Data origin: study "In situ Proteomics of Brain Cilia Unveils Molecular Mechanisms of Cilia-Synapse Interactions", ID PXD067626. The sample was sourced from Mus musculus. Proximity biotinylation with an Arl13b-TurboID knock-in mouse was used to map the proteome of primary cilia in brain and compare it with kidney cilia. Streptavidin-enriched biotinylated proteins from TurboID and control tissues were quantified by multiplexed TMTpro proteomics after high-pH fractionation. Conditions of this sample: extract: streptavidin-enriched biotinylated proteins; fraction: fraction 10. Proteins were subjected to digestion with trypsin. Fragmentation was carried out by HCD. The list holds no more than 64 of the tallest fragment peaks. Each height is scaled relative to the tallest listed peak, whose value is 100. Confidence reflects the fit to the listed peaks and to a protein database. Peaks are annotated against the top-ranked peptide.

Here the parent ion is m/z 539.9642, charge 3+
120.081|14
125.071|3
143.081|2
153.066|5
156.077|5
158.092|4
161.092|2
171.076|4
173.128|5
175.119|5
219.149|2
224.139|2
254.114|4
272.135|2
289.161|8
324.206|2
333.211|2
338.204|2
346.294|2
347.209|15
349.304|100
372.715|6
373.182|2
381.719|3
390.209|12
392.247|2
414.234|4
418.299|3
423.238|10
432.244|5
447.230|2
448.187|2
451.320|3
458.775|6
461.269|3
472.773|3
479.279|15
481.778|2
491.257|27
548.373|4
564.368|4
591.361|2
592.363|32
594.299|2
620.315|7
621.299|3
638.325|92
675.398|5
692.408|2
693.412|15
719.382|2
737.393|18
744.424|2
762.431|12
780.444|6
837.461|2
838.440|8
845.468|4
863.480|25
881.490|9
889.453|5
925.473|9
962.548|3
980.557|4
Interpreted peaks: y6 = 638.325 | b3 = 592.363 | y5 = 491.257 | b6-H2O = 863.480 | y7 = 737.393 | b2 = 479.279 | b4 = 693.412 | imm. F = 120.081 | y4 = 390.209 | b5-H2O = 762.431 | b6 = 881.490 | y9 = 925.473 | y8 = 838.440 | y3 = 289.161 | y6-H2O = 620.315 | b5 = 780.444 | y1 = 175.119 | b4-H2O = 675.398 | b7 = 980.557 | y1-NH3 = 158.092 | a3 = 564.368 | b7-H2O = 962.548 | b2-H2O = 461.269 | y6-NH3 = 621.299 | b1 = 392.247 | y4-NH3 = 373.182 | y3-NH3 = 272.135 | y7-H2O = 719.382
Peptide: (+304.21)-SSLTSTVFTTGGR [secure, 99%]
Modifications: a TMTpro tag on the N-terminus
Calculated monoisotopic mass: 1616.8694 Da
Error: +0.8 ppm
Explained intensity: 61%
Bonds covered: 11 of 12
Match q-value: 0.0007
Protein: Tenascin-R (Tnr, Q8BYI9)
Position in protein: 1118-1130
Protein's organism: Mus musculus
Precursor neutral mass: 1616.871 Da